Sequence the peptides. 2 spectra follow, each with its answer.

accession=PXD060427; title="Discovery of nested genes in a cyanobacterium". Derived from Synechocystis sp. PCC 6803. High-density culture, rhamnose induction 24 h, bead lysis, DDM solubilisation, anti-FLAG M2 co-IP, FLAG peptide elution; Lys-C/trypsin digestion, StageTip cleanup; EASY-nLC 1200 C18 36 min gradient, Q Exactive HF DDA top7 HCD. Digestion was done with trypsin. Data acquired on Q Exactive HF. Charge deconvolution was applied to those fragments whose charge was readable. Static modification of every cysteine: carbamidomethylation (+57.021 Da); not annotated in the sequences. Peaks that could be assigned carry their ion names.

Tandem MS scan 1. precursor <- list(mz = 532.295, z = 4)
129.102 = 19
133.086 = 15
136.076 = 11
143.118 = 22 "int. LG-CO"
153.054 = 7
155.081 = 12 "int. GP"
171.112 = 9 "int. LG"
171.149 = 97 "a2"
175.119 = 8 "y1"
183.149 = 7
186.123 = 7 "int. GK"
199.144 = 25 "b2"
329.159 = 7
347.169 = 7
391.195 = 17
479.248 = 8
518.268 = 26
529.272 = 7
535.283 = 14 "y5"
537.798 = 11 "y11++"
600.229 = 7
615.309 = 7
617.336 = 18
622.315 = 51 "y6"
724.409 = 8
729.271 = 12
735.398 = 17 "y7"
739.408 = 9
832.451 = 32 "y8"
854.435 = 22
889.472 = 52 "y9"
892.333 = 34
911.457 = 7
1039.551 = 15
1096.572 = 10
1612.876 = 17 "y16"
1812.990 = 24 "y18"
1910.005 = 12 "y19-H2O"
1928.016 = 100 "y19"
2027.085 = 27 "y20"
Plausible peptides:
* VVDSLGRPIDGKGPISSTATR: near certain
Calculated mass: 2125.1491 Da; Neutral mass: 2125.151 Da

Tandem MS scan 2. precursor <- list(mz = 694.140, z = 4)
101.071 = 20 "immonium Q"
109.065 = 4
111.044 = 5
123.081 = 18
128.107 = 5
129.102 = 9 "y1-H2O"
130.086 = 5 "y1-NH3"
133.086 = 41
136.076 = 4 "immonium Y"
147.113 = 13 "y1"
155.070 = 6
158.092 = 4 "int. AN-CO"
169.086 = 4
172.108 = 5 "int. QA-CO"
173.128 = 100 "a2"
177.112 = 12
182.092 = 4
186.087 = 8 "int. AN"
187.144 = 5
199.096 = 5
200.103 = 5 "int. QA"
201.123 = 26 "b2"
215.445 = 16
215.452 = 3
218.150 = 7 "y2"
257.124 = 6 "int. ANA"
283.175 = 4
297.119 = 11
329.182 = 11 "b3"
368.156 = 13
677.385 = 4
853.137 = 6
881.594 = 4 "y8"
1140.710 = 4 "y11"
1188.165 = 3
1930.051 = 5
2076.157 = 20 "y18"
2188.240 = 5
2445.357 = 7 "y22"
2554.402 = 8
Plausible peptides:
* SIQANALYENRYPLSTALARPLIAK: very likely
Calculated mass: 2772.5286 Da; Neutral mass: 2772.531 Da